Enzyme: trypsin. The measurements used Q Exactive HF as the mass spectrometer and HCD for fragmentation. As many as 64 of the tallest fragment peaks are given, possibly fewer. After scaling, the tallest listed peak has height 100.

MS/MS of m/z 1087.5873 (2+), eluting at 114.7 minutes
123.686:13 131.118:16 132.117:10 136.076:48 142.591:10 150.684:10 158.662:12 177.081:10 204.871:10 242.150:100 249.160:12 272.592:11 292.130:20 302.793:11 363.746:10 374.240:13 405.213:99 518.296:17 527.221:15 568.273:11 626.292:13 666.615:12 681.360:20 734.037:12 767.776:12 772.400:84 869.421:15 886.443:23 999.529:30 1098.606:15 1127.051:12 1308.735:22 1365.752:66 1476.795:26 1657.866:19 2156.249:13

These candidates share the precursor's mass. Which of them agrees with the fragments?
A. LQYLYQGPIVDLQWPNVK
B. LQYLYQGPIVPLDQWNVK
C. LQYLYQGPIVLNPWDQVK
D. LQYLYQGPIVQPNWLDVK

Option C: LQYLYQGPIVLNPWDQVK. Count of matched b and y ions: 8 for A, 8 for B, 10 for C and 8 for D.

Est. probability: 99%
Fragment ions:
Imm-Y	136.076
b2	242.150
internal QY	292.130
y3	374.240
b3	405.213
b4	518.296
internal PWDQ	527.221
internal QYLY	568.273
internal PWDQV	626.292
b5	681.360
y6	772.400
y7-NH3	869.421
y7	886.443
y8	999.529
y11	1308.735
y12	1365.752
y13-NH3	1476.795